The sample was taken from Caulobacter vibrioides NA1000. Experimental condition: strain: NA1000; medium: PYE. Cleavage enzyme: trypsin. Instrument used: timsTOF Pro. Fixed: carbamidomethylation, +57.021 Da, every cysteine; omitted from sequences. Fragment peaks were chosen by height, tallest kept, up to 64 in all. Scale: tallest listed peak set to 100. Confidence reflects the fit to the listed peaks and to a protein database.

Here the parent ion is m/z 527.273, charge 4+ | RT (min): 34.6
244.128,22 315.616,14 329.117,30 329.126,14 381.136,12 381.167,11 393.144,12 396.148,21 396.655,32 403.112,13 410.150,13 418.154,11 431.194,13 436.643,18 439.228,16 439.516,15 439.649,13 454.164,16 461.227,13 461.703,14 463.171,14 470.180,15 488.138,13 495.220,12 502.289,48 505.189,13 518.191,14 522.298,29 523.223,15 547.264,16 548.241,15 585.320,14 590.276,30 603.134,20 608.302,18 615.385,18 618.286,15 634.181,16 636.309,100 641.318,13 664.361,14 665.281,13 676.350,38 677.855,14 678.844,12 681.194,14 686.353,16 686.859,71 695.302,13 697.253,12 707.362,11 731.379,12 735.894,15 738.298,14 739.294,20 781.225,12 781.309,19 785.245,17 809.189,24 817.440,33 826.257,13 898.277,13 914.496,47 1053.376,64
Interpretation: AHDGLAAVDVDKPSDLDLVR
Confidence in the match: 90%
Modifications: none
Matched intensity: 24%
Residues the ladder does not order: A1-A7, D9-K12, S14-D15, D17-R20
Interpreted peaks:
244.128,22[unknown] 315.616,14[unknown] 329.117,30[unknown] 329.126,14[unknown] 381.136,12[unknown] 381.167,11[unknown] 393.144,12[unknown] 396.148,21[unknown] 396.655,32[unknown] 403.112,13[unknown] 410.150,13[unknown] 418.154,11[unknown] 431.194,13[unknown] 436.643,18[unknown] 439.228,16[unknown] 439.516,15[unknown] 439.649,13[unknown] 454.164,16[unknown] 461.227,13[unknown] 461.703,14[unknown] 463.171,14[unknown] 470.180,15[unknown] 488.138,13[unknown] 495.220,12[unknown] 502.289,48[y4+] 505.189,13[unknown] 518.191,14[unknown] 522.298,29[unknown] 523.223,15[unknown] 547.264,16[b6-H2O+] 548.241,15[unknown] 585.320,14[unknown] 590.276,30[unknown] 603.134,20[unknown] 608.302,18[unknown] 615.385,18[y5+] 618.286,15[unknown] 634.181,16[unknown] 636.309,100[b7+] 641.318,13[internal-PSDLDL] 664.361,14[unknown] 665.281,13[unknown] 676.350,38[unknown] 677.855,14[y12-NH3++] 678.844,12[unknown] 681.194,14[unknown] 686.353,16[y12++] 686.859,71[unknown] 695.302,13[unknown] 697.253,12[unknown] 707.362,11[unknown] 731.379,12[unknown] 735.894,15[y13++] 738.298,14[unknown] 739.294,20[unknown] 781.225,12[unknown] 781.309,19[unknown] 785.245,17[unknown] 809.189,24[unknown] 817.440,33[y7+] 826.257,13[unknown] 898.277,13[unknown] 914.496,47[y8+] 1053.376,64[unknown]